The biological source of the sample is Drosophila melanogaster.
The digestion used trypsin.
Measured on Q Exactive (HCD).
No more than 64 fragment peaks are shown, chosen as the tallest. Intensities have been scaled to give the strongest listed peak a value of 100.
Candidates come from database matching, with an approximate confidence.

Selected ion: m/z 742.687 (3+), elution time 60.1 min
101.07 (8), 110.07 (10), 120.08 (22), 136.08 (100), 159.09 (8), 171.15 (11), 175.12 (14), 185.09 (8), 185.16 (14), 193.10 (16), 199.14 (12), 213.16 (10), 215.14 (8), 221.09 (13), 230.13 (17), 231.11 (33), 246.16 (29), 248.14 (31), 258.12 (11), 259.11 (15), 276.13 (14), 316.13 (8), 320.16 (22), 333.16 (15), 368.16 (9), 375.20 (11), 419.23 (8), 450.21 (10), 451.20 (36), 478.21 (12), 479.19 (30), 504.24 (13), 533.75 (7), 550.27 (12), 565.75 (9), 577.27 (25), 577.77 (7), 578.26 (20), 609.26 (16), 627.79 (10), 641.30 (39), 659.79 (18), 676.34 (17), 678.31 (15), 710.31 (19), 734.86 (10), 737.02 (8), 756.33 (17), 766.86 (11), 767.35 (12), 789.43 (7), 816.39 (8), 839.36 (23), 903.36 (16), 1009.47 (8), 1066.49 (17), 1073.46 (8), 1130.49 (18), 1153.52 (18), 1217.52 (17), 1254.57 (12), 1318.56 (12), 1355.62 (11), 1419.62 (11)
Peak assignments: imm(Y) at 136.08 | y5 at 641.30 | a2 at 248.14 | b4-NH3 at 479.19 | y2 at 246.16 | b5-H2O at 577.27 | y7-CH4SO at 839.36 | imm(F) at 120.08 | int GYV at 320.16 | b5-NH3 at 578.26 | y13++ at 710.31 | y12++ at 659.79 | y11-CH4SO at 1153.52 | y10 at 1130.49 | y11 at 1217.52 | b6-H2O at 676.34 | y6 at 756.33 | y10-CH4SO at 1066.49 | y11++ at 609.26 | y7 at 903.36 | int GY-CO at 193.10 | b2-NH3 at 259.11 | y13-CH4SO++ at 678.31 | b3 at 333.16 | b2 at 276.13 | y1 at 175.12 | int VL-CO at 185.16 | y4 at 504.24 | int GY at 221.09 | y14++ isotope at 767.35 | y12 at 1318.56 | y12-CH4SO at 1254.57 | int VV at 199.14 | b4-H2O at 478.21 | y13-CH4SO at 1355.62 | y14++ at 766.86 | y13 at 1419.62 | b2-H2O at 258.12 | y3 at 375.20 | int VV-CO at 171.15 | int VL at 213.16 | y12-CH4SO++ at 627.79 | imm(H) at 110.07 | y14-CH4SO++ at 734.86 | y10++ at 565.75 | int FGY at 368.16 | a1 at 101.07 | int GYVV at 419.23 | y9 at 1073.46 | precursor-NH3+++ at 737.02 | int LT at 215.14 | y9-CH4SO at 1009.47 | b3-NH3 at 316.13 | y15++ at 816.39 | b7-H2O at 789.43 | y10-CH4SO++ at 533.75
Best candidate: QFGYVVLTTSGGIM[Oxidation]DHEEAR
Posterior probability: 99%
PTMs: oxidation on M14
Bond coverage: 16 of 19
Neutral mass: 2225.039 Da